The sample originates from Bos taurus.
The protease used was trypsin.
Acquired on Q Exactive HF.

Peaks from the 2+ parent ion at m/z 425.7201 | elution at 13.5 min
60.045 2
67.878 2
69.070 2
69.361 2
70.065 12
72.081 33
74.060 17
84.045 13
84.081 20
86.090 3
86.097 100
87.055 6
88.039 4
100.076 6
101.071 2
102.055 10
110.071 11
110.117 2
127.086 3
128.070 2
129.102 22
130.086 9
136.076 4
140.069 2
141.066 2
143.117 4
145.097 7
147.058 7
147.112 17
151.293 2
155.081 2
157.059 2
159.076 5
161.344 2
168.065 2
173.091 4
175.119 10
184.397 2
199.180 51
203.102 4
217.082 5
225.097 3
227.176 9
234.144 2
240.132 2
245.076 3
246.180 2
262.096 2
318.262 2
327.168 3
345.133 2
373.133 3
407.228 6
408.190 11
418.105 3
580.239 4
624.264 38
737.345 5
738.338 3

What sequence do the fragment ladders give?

The precursor at m/z 425.7201, charge 2+, has a neutral mass of 849.426 Da.

y fragments, read from the C-terminus, starting with one water and one proton (19.018):
y1 147.112: +128.094 = K
y2 234.144: +87.032 = S
y3 408.190: +174.046 = C(+71.04)
y5 624.264: +216.074 = a gap that could be D + T, or E + S
y6 737.345: +113.081 = L/I
From: last y ion; to: whole peptide (MH+); difference: 113.09 = L/I

What the steps support is LL<gap 216.074>C(pam)SK; they leave the rest open. L = Leu or Ile.

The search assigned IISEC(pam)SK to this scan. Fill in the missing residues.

- SE: calculated 216.075, observed 216.074
Total: 849.427 Da calculated, 849.426 Da from the precursor.

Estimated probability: 0.98
Marked peaks: 86.097: imm. L/I | 199.180: a2 | 624.264: y5 | 129.102: y1-H2O | 84.081: imm. K-NH3 | 147.112: y1 | 84.045: imm. E-H2O | 408.190: y3 | 102.055: imm. E | 130.086: y1-NH3 | 227.176: b2 | 737.345: y6 | 217.082: int. SE | 234.144: y2 | 60.045: imm. S